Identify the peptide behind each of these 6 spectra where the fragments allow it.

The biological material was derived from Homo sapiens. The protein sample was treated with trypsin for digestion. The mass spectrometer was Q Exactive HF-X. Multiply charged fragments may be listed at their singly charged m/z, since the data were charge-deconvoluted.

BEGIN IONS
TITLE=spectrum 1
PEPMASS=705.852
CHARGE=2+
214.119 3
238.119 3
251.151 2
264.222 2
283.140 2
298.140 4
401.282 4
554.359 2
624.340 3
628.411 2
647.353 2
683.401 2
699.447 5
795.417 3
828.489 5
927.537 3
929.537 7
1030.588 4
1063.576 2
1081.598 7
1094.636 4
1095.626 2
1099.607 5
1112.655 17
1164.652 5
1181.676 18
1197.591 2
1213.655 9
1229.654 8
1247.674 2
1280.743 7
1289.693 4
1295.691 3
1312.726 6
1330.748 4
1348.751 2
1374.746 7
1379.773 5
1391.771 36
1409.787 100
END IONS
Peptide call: VNS(ph)TTEANIHLK(+4) (highly likely, 95%)
Cleavages seen: 8 of 11 | Protein: Protein moonraker (KIAA0753, Q2KHM9) | Species: Homo sapiens
Ion assignments:
1213.66	y11-98
929.54	y8
828.49	y7
699.45	y6
1099.61	y10-98
401.28	y3
1030.59	y9
214.12	b2
628.41	y5
264.22	y2
283.14	b3-98
1197.59	y10

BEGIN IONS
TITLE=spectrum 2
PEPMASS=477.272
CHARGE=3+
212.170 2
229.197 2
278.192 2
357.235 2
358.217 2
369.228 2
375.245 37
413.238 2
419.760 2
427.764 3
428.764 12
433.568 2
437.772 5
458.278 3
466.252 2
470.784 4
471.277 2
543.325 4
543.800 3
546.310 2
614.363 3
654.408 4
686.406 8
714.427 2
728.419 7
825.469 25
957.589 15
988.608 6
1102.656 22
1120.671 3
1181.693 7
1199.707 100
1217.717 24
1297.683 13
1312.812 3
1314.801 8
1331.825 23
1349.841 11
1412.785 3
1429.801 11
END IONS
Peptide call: K(+4)PNATR(+6)PVT(ph)PPR(+6) (almost certain, 98%)
Cleavages seen: 4 of 11 | Protein: Serine/threonine-protein phosphatase PP1-gamma catalytic subunit (PPP1CC, P36873) | Species: Homo sapiens
Ion assignments:
1199.71	y11-98
375.25	y3
1102.66	y10-98
957.59	b9-98
1297.68	y11
1429.80	precursor
988.61	y9-98
654.41	y6-98
543.80	y9^2
458.28	y4-98
358.22	y3-17
546.31	int(PNATR(+6))
212.17	b2-18
357.24	y3-18
278.19	y2

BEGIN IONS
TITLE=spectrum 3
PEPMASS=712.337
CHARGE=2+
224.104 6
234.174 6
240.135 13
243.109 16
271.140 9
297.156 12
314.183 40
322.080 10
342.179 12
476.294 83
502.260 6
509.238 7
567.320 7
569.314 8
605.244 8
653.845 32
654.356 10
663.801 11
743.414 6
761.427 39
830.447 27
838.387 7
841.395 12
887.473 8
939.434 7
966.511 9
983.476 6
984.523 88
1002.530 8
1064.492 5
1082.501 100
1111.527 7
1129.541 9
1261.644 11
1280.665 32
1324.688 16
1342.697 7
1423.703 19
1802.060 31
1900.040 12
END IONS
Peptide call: GGVGAPGS(ph)PSTPPTR(+6) (highly likely, 85%)
Cleavages seen: 4 of 14 | Protein: Protein phosphatase 1H (PPM1H, Q9ULR3) | Species: Homo sapiens
Ion assignments:
1082.50	y10
984.52	y10-98
476.29	y4
314.18	a5
761.43	y7
830.45	y8-98
342.18	b5
322.08	int(PGS(ph))
271.14	b4
887.47	y9-98
743.41	y7-18
1064.49	y10-18

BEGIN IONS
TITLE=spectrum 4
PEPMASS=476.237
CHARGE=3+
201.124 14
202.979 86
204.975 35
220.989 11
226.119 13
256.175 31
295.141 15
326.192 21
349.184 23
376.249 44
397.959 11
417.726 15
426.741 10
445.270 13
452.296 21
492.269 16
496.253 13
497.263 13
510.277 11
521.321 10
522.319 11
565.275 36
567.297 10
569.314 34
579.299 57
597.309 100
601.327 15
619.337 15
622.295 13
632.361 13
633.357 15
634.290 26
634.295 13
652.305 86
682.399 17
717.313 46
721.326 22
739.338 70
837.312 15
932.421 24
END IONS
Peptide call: R(+6)YPSSISSS(ph)PQK(+4) (more likely than not, 70%); alternatively R(+6)YPSSISS(ph)SPQK(+4) (less likely, 10%); alternatively R(+6)YPSSIS(ph)SSPQK(+4) (less likely, 10%)
Positional isomers that this scan does not fully resolve.
Protein: Ubiquitin-associated protein 2-like (UBAP2L, Q14157) | Species: Homo sapiens
Ion assignments under the best match:
597.31	b5
579.30	b5-18
717.31	y6
376.25	y3
569.31	a5
326.19	b2
492.27	b4-18
619.34	y6-98
445.27	y4-98
510.28	b4

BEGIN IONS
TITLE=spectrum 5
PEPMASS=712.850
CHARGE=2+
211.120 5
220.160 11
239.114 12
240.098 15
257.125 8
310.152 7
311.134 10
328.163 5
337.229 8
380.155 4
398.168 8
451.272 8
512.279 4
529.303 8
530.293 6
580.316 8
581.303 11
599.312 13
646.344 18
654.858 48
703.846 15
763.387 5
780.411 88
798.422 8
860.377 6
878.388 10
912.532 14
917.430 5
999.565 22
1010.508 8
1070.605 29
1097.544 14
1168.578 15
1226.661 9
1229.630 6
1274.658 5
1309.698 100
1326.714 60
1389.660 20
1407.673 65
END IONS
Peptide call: QQASK(+4)S(ph)PYNGVR(+6) (almost certain, 99%)
Cleavages seen: 6 of 11 | Protein: Cyclin-L1 (CCNL1, Q9UK58) | Species: Homo sapiens
Ion assignments:
780.41	y7-98
1070.61	y10-98
999.57	y9-98
240.10	b2-17
703.85	precursor-18^2
1168.58	y10
912.53	y8-98
1097.54	y9
239.11	b2-18
220.16	int(SK(+4))
311.13	b3-17
878.39	y7
257.13	b2
337.23	y3
529.30	b5-18
1010.51	y8
451.27	y4
398.17	b4-17
310.15	b3-18
530.29	b5-17
860.38	y7-18
328.16	b3

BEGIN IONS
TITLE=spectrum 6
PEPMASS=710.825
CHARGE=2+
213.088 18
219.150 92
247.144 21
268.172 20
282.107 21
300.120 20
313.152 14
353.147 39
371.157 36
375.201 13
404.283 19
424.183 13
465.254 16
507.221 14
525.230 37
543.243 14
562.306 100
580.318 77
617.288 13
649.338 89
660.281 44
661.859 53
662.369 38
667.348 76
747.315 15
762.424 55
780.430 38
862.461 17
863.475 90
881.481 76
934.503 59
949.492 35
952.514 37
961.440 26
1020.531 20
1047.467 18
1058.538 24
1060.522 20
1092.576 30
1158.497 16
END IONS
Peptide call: ETSAATLSPGAS(ph)SR(+6) (about even, 40%); alternatively ETSAATLS(ph)PGASSR(+6) (less likely, 25%); alternatively ETSAAT(ph)LSPGASSR(+6) (less likely, 10%); alternatively ETS(ph)AATLSPGASSR(+6) (less likely, 10%)
Positional isomers that this scan does not fully resolve.
Protein: Testis-expressed protein 264 (TEX264, Q9Y6I9) | Species: Homo sapiens
Ion assignments under the best match:
562.31	y6-98
863.48	y9-98
649.34	y7-98
934.50	y10-98
762.42	y8-98
661.86	precursor-98^2
660.28	y6
662.37	precursor-98^2 isotope
371.16	b4-18
1092.58	y12-98
961.44	y9
300.12	b3-18
268.17	y2
213.09	b2-18
465.25	y5-98
747.32	y7
313.15	int(SPGA)
543.24	b6-18